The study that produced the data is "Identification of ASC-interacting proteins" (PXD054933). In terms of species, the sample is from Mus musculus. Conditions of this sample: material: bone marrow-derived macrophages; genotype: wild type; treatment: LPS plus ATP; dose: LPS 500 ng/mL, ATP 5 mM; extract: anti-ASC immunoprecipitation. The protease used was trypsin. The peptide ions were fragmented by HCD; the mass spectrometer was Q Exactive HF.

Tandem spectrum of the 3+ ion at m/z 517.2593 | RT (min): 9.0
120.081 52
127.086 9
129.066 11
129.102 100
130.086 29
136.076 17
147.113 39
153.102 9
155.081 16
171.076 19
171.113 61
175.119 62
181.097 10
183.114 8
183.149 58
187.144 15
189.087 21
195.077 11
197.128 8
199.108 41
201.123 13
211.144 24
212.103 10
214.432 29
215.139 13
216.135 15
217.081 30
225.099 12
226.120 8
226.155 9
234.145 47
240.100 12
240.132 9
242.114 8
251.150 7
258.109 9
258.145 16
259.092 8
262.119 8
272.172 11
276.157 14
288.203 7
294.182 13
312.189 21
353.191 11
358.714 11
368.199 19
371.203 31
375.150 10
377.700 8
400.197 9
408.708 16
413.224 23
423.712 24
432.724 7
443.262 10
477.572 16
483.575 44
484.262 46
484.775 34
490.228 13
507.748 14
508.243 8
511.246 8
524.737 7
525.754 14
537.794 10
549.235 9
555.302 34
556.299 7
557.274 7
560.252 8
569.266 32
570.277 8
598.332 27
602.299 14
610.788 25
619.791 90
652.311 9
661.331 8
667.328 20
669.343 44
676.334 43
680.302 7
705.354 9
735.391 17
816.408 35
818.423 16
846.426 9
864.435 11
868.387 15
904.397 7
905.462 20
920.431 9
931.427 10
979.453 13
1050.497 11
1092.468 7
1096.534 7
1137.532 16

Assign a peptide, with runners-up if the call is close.
TPLTSADEHNIHSK - very high, 99%

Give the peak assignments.
147.113 (y1); 234.145 (y2); 371.203 (y3); 598.332 (y5); 735.391 (y6); 368.199 (y6++); 864.435 (y7); 432.724 (y7++); 979.453 (y8); 490.228 (y8++); 1050.497 (y9); 525.754 (y9++); 1137.532 (y10); 569.266 (y10++); 619.791 (y11++); 676.334 (y12++); 483.575 (y13+++); 199.108 (b2); 312.189 (b3); 129.102 (y1-H2O); 130.086 (y1-NH3); 216.135 (y2-H2O); 353.191 (y3-H2O); 846.426 (y7-H2O); 423.712 (y7-H2O++); 610.788 (y11-H2O++); 667.328 (y12-H2O++); 181.097 (b2-H2O); 294.182 (b3-H2O); 524.737 (b10-H2O++); 171.113 (a2); 375.150 (int TSAD)